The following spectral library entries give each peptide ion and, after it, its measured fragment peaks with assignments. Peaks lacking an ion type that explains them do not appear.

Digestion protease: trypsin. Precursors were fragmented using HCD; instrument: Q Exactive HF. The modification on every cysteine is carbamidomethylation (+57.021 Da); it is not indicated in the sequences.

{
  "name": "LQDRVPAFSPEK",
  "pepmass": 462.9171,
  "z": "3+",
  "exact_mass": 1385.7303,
  "mass": [120.081, 129.102, 130.086, 147.112, 169.097, 199.107, 227.102, 242.149, 258.144, 276.155, 355.196, 373.207, 400.194, 403.196, 460.238, 499.261, 513.278, 573.300, 584.350, 607.307, 612.343, 628.325, 628.815, 637.328, 678.343, 752.442, 775.399, 780.433],
  "rel": [999, 438, 310, 501, 72, 142, 293, 74, 143, 125, 72, 621, 77, 76, 234, 86, 255, 290, 76, 108, 183, 77, 234, 334, 137, 70, 174, 128],
  "ion": ["imm. F", "y1-H2O", "y1-NH3", "y1", "internal PA", "internal PE-CO", "internal PE", "b2", "y2-H2O", "y2", "y3-H2O", "y3", "internal QDR", "internal PAFS", "y4", "b9-NH3++", "b4", "y10++", "a5", "y5", "b5", "y11-H2O++", "y11-NH3++", "y11++", "y6", "a7", "y7", "b7"]
}
Confidence: 99%

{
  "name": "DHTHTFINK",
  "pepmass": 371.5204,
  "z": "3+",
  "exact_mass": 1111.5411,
  "mass": [110.072, 120.081, 129.102, 130.086, 147.113, 225.098, 244.129, 253.093, 261.155, 296.627, 361.156, 374.239, 491.201, 521.307, 574.237, 721.303],
  "rel": [390, 817, 999, 551, 576, 111, 134, 314, 394, 121, 154, 183, 126, 120, 130, 132],
  "ion": ["imm. H", "imm. F", "y1-H2O", "y1-NH3", "y1", "a2", "y2-NH3", "b2", "y2", "b5++", "b6-H2O++", "y3", "b4", "y4", "b5-H2O", "b6-H2O"]
}
Confidence: 99%